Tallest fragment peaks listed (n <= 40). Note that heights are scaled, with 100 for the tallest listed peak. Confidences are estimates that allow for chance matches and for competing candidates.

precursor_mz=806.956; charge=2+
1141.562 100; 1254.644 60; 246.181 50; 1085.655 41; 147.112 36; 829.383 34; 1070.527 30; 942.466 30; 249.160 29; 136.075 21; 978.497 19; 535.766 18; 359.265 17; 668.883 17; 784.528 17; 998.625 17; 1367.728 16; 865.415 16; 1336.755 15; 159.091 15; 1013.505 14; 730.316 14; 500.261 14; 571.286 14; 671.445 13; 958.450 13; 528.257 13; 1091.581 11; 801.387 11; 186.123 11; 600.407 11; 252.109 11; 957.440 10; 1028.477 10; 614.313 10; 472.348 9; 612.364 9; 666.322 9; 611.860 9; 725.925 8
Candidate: YLGGHSDVIAGALIVK
P(correct): 0.99
Theoretical neutral mass: 1611.8984 Da
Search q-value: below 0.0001
From protein: Cystathionine gamma-lyase (Fjoh_0710, A5FM18)
Position in protein: 197-212
Protein's organism: Flavobacterium johnsoniae
Order not shown by the fragments: Y1-L2
Ions assigned: 136.075 -> imm(Y); 147.112 -> y1; 246.181 -> y2; 249.160 -> a2; 252.109 -> internal-GGH; 359.265 -> y3; 472.348 -> y4; 500.261 -> a5; 528.257 -> b5; 535.766 -> b11 2+; 571.286 -> b12 2+; 600.407 -> y6; 611.860 -> y12 2+; 612.364 -> y12 2+ 13C; 668.883 -> y14 2+; 671.445 -> y7; 730.316 -> b7; 784.528 -> y8; 801.387 -> a8; 829.383 -> b8; 942.466 -> b9; 998.625 -> y10; 1013.505 -> b10; 1070.527 -> b11; 1085.655 -> y11; 1141.562 -> b12; 1254.644 -> b13; 1336.755 -> y14; 1367.728 -> b14

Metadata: In terms of species, the sample is from Flavobacterium johnsoniae UW101. Conditions of this sample: strain: UW101; extract: SDS-PAGE gel bands, trypsin digest. Proteolytic enzyme: trypsin. MS/MS acquired on Orbitrap Fusion Lumos.